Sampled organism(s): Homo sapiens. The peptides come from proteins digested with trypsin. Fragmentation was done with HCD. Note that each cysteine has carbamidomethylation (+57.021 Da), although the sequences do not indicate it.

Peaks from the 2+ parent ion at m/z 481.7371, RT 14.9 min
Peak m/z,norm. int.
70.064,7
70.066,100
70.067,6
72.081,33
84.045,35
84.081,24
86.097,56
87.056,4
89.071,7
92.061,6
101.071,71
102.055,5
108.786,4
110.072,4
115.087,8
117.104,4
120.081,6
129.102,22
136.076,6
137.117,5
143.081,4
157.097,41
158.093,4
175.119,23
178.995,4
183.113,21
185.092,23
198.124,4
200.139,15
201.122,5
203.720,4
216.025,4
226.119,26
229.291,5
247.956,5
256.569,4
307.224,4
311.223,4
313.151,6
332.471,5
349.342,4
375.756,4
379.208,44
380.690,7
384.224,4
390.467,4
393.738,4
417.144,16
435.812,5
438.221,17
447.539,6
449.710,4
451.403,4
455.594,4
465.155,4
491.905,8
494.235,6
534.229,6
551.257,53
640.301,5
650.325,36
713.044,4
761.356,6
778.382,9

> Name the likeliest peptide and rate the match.
SPQVGN[+0.9840]GFR (99%)

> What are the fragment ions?
175.119 -> y1, 379.208 -> y3, 494.235 -> y4, 551.257 -> y5, 650.325 -> y6, 778.382 -> y7, 438.221 -> y8^2, 185.092 -> b2, 313.151 -> b3, 158.093 -> y1-NH3, 534.229 -> y5-NH3, 761.356 -> y7-NH3, 157.097 -> a2, 198.124 -> internal PQ-CO, 226.119 -> internal PQ, 70.066 -> imm. P, 72.081 -> imm. V, 84.045 -> imm. Q-NH3, 101.071 -> imm. Q, 120.081 -> imm. F

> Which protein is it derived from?
Protocadherin Fat 1 (FAT1, Q14517), residues 3966 to 3974.